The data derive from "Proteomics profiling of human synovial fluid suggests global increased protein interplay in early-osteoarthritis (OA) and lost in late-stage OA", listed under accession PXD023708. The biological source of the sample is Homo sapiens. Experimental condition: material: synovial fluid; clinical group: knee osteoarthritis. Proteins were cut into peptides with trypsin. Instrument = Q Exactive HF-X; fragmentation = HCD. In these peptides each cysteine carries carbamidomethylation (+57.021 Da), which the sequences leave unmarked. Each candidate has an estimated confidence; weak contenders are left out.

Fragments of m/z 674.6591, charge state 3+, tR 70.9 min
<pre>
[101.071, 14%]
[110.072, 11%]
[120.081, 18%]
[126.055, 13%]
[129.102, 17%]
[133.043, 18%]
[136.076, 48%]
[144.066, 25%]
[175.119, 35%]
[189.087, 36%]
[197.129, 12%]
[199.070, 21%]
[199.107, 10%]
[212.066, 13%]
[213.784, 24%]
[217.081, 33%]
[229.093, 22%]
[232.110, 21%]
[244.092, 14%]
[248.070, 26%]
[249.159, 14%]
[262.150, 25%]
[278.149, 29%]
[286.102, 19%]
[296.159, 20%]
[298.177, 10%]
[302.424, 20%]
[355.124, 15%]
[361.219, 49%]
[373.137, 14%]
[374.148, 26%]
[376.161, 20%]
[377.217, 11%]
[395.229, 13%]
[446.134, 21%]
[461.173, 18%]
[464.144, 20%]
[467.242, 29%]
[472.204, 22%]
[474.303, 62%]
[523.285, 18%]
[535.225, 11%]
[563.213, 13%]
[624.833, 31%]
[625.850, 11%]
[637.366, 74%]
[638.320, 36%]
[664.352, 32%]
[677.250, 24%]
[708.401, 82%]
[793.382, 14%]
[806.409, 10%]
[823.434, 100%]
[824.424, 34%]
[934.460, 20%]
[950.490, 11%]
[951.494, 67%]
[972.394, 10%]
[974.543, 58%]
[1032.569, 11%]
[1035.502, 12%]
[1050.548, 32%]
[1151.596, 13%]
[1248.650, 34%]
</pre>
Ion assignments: 175.119 (y1), 262.150 (y2), 361.219 (y3), 474.303 (y4), 637.366 (y5), 708.401 (y6), 823.434 (y7), 951.494 (y8), 1050.548 (y9), 1151.596 (y10), 1248.650 (y11), 624.833 (y11^2+), 217.081 (b2), 464.144 (b4), 563.213 (b5), 677.250 (b6), 806.409 (y7-NH3), 934.460 (y8-NH3), 467.242 (y8-H2O^2+), 664.352 (y12-H2O^2+), 199.070 (b2-H2O), 286.102 (b3-H2O), 446.134 (b4-H2O), 189.087 (a2), 199.107 (PT internal), 244.092 (QN[Deamidated] internal), 248.070 (SC internal), 278.149 (PPT-H2O internal), 296.159 (PPT internal), 298.177 (PTV internal), 374.148 (CVN internal), 395.229 (PPTV internal), 523.285 (PPTVQ internal), 101.071 (Imm-Q), 133.043 (Imm-C(cam)), 136.076 (Imm-Y)
Top hit: DTSCVNPPTVQN[Deamidated]AYIVSR
Certainty: high, 99%
Explained intensity: 69%
Protein: Complement factor H (CFH, P08603)
Taxon: Homo sapiens
Precursor neutral mass: 2020.955 Da
Order not shown by the fragments: D1-T2, S3-C4